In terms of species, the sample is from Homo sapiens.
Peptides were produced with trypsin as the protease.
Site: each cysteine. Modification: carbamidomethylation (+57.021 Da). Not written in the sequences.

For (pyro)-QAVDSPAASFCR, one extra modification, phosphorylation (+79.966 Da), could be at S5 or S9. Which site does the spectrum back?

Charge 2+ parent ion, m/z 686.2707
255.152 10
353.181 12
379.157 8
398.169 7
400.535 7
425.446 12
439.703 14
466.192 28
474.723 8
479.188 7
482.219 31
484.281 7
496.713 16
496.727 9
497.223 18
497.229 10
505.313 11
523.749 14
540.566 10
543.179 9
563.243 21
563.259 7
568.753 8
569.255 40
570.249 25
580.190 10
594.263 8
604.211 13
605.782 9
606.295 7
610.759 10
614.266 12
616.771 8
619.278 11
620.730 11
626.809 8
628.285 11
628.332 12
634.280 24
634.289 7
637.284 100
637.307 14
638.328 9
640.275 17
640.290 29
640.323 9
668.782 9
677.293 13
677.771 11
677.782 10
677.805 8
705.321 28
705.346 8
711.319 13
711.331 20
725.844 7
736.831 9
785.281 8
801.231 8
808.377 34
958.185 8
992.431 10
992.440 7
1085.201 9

Putting the modification on S5 matches y4 at 569.255, y5 at 640.290 and y7 at 808.377; putting it on S9 does not. Answer: S5 ((pyro)-QAVDS(ph)PAASFCR).

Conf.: 0.90
Peak identities: 482.219 y3, 569.255 y4, 640.290 y5, 711.319 y6, 808.377 y7, 479.188 y8-H2O(2+), 992.431 y9-H3PO4, 496.713 y9-H3PO4(2+), 379.157 b4-H2O, 466.192 b5-H3PO4, 563.243 b6-H3PO4, 634.280 b7-H3PO4, 705.321 b8-H3PO4, 785.281 b8-H2O, 637.284 precursor-H3PO4(2+), 677.771 precursor-NH3(2+)